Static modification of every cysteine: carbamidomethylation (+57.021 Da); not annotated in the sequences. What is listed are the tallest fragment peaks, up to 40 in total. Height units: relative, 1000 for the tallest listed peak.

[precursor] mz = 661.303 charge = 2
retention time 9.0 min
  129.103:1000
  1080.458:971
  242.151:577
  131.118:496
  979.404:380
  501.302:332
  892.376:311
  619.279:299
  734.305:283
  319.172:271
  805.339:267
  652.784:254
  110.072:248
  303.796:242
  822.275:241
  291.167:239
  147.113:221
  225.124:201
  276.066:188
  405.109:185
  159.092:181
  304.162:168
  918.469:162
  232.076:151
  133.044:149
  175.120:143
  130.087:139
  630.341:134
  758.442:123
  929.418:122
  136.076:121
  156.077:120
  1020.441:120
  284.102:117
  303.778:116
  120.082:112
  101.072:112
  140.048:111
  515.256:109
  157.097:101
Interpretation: LQTSSADGQDGSR, high
Elemental formula: C50H84N18O24
Share of listed intensity explained: 41%
Bonds covered: 8 of 12
Protein match: MAR-binding filament-like protein 1 (LOC116293354, A0A6P8HLK6)
Protein positions: 217-229
Precursor neutral mass: 1320.591 Da
Cleavage: one end was not made by the enzyme
Assignments: 175.120: y1 +R, 319.172: y3 +GS, 619.279: y6 +GQD, 734.305: y7 +D, 805.339: y8 +A, 892.376: y9 +S, 979.404: y10 +S, 1080.458: y11 +T, 242.151: b2 +LQ, 225.124: b2-NH3, 652.784: p-NH3++, 101.072: immonium Q

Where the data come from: Sample: Actinia fragacea. The peptides come from proteins digested with trypsin. Fragmentation was carried out by HCD, with Q Exactive HF as the instrument.